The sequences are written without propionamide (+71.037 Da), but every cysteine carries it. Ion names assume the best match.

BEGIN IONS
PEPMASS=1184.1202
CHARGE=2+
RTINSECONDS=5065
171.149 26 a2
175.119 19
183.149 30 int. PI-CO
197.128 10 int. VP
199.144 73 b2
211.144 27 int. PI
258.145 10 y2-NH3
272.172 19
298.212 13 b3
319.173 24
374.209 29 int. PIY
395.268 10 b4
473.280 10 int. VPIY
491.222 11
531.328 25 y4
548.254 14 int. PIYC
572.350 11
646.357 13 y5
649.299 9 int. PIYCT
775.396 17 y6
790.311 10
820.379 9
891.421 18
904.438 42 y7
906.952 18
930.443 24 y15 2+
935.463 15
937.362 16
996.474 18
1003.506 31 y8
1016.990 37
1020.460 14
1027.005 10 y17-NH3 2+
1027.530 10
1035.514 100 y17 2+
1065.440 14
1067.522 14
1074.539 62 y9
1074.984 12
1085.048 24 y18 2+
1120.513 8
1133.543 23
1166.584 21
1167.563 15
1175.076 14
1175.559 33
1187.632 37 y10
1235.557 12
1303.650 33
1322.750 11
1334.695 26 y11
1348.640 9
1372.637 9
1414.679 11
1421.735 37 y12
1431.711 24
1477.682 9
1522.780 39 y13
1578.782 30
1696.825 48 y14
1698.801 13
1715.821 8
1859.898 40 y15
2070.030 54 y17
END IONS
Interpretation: VVVPIYCTSFLAVEEDKQQK [99%]
Mods: only the fixed ones | Elemental formula: C107H171N25O33S | Share of listed intensity explained: 61% | Cleavages seen: 15 of 19 | Protein: Calcium homeostasis endoplasmic reticulum protein (CHERP, Q8IWX8) | Organism: Homo sapiens | Order not fixed by the main ion series: K17-K20

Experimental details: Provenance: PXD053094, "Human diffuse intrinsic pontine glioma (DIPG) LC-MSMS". Material from Homo sapiens was analysed. Sample conditions: material: anti-Flag immunoprecipitate from whole-cell lysate; extract: Flag affinity pull-down, SDS-PAGE gel bands. Protein digestion was performed with trypsin. Instrument: Q Exactive HF (fragmentation by HCD).